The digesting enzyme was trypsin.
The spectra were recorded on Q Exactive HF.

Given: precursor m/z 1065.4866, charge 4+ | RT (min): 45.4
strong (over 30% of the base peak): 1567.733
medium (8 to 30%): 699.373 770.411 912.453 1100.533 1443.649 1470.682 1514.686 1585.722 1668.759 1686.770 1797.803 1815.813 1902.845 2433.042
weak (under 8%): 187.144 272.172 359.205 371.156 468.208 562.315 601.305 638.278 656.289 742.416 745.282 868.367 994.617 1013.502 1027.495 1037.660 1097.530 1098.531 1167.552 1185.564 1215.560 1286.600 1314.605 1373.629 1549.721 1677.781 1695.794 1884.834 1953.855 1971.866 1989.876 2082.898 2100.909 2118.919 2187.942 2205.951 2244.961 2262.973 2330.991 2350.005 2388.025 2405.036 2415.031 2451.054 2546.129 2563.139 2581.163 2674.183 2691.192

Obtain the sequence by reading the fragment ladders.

The precursor m/z of 1065.4866 at charge 4+ translates to a neutral mass of 4257.917 Da.

From the C-terminus, the y series, with water plus one proton (19.018) as its origin:
y2 272.172: +253.154 = a gap consistent with P + R
y3 359.205: +87.033 = S
y5 601.305: +242.100 = a gap consistent with N + Q
y(n) 912.453: +311.148 = a gap (residues unknown)
y(n) 1013.502: +101.049 = T
y(n) 1100.533: +87.031 = S
y(n) 1215.560: +115.027 = D
y(n) 1286.600: +71.040 = A
y(n) 1373.629: +87.029 = S
y(n) 1470.682: +97.053 = P
y(n) 1567.733: +97.051 = P
y(n) 1695.794: +128.061 = Q
Intact peptide (MH+) less the final y ion: 2563.13 = a gap (residues unknown)

We read the b series from the N-terminus, starting from a proton (1.007):
b(n) 562.315: +561.308 = a gap consistent with A + W, or C(+57.02) + P, or E + Q, after taking off the terminal +304.21
b(n) 699.373: +137.058 = H
b(n) 770.411: +71.038 = A
b(n) 1027.495: +257.084 = a gap consistent with C(+57.02) + P, or E + Q
b(n) 1098.531: +71.036 = A
b(n) 1185.564: +87.033 = S
b(n) 1314.605: +129.041 = E
b(n) 1443.649: +129.044 = E
b(n) 1514.686: +71.037 = A
b(n) 1585.722: +71.036 = A
b(n) 1686.770: +101.048 = T
b(n) 1815.813: +129.043 = E
b(n) 1902.845: +87.032 = S
b(n) 1989.876: +87.031 = S
b(n) 2118.919: +129.043 = E
b(n) 2205.951: +87.032 = S
b(n) 2262.973: +57.022 = G
b(n) 2350.005: +87.032 = S
b(n) 2451.054: +101.049 = T

Between the cleavages of b 2451.054 and y 1695.794, by the precursor mass: 113.08 = L/I

Result: {561.308}HA{257.084}ASEEAATESSESGSTLQPPSADST{311.148}{242.100}S{253.154}, incomplete where a mass is shown. Read L as L or I.

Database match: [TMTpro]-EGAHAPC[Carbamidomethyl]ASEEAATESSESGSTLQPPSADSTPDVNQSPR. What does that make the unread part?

561.308 Da is [TMTpro]-EGA, whose residues add up to 561.308.
257.084 Da is PC[Carbamidomethyl], whose residues add up to 257.083.
311.148 Da is PDV, whose residues add up to 311.148.
242.100 Da is NQ, whose residues add up to 242.102.
253.154 Da is PR, whose residues add up to 253.154.
Peptide mass: 4257.916 Da (calculated).

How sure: confident
Peak assignments:
m/z 272.172: y2+
m/z 359.205: y3+
m/z 371.156: internal PSAD
m/z 468.208: internal PPSAD
m/z 562.315: b3+
m/z 601.305: y5+
m/z 699.373: b4+
m/z 742.416: a5+
m/z 770.411: b5+
m/z 912.453: y8+
m/z 1013.502: y9+
m/z 1027.495: b7+
m/z 1098.531: b8+
m/z 1100.533: y10+
m/z 1167.552: b9-H2O+
m/z 1185.564: b9+
m/z 1215.560: y11+
m/z 1286.600: y12+
m/z 1314.605: b10+
m/z 1373.629: y13+
m/z 1443.649: b11+
m/z 1470.682: y14+
m/z 1514.686: b12+
m/z 1549.721: y15-H2O+
m/z 1567.733: y15+
m/z 1585.722: b13+
m/z 1668.759: b14-H2O+
m/z 1677.781: y16-H2O+
m/z 1686.770: b14+
m/z 1695.794: y16+
m/z 1797.803: b15-H2O+
m/z 1815.813: b15+
m/z 1884.834: y37++
m/z 1902.845: b16+
m/z 1971.866: b17-H2O+
m/z 1989.876: b17+
m/z 2100.909: b18-H2O+
m/z 2118.919: b18+
m/z 2187.942: b19-H2O+
m/z 2205.951: b19+
m/z 2244.961: b20-H2O+
m/z 2262.973: b20+
m/z 2350.005: b21+
m/z 2433.042: b22-H2O+
m/z 2451.054: b22+
m/z 2546.129: b23-H2O+